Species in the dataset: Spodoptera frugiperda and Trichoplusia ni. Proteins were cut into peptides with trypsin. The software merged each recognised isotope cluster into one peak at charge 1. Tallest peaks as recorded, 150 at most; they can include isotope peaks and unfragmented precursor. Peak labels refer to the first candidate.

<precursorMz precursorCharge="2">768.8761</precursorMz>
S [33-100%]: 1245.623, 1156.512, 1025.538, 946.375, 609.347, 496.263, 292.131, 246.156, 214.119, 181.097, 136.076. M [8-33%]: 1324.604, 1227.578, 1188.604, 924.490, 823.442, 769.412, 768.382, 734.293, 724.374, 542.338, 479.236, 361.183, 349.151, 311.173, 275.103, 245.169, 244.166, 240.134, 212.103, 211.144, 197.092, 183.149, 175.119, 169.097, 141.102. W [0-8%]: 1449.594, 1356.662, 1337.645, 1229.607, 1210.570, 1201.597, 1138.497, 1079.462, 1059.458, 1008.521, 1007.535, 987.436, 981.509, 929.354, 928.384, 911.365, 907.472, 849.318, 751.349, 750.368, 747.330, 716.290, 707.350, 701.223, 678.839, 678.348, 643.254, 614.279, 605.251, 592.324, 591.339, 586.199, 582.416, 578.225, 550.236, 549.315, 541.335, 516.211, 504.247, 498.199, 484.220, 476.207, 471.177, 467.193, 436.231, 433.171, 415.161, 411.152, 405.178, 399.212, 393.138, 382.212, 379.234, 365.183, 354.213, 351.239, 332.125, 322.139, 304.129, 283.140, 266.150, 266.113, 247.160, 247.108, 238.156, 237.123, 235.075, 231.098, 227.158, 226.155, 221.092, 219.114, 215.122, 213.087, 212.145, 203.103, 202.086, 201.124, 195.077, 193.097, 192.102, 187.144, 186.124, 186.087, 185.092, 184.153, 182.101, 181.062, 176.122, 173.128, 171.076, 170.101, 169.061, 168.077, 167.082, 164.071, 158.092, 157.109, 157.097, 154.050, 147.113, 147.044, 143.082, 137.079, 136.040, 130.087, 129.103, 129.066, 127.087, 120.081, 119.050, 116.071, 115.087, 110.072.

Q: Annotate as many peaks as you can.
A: 175.12 is y1 +R; 399.21 is y3 +SH; 496.26 is y4 +P; 609.35 is y5 +I; 724.37 is y6 +D; 823.44 is y7 +V; 924.49 is y8 +T; 1025.54 is y9 +T; 1188.60 is y10 +Y; 1245.62 is y11 +G; 292.13 is b2 +YQ; 349.15 is b3 +G; 157.11 is y1-H2O; 158.09 is y1-NH3; 479.24 is y4-NH3; 591.34 is y5-H2O; 592.32 is y5-NH3; 707.35 is y6-NH3; 907.47 is y8-NH3; 1007.54 is y9-H2O; 1008.52 is y9-NH3; 1356.66 is y12-NH3; 275.10 is b2-NH3; 332.13 is b3-NH3; 157.10 is internal-PS-CO; 167.08 is internal-PS-H2O; 173.13 is internal-TV-CO; 183.15 is internal-IP-CO; 185.09 is internal-PS; 186.09 is internal-QG; 193.10 is internal-GY-CO; 201.12 is internal-TV; 203.10 is internal-TT; 211.14 is internal-IP; 221.09 is internal-GY; 304.13 is internal-GYT-H2O; 322.14 is internal-GYT; 110.07 is immonium H; 136.08 is immonium Y; 137.08 is immonium Y isotope; 176.12 is y1 isotope; 184.15 is internal-IP-CO isotope; 212.15 is internal-IP isotope

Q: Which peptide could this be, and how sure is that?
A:
- YQGYTTVDIPSHR	99%

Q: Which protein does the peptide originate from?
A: Probable Ufm1-specific protease 2 (SFRICE_002349, A0A2H1X1V6, Spodoptera frugiperda), residues 692 to 704 (other genes whose proteins hold it: 1).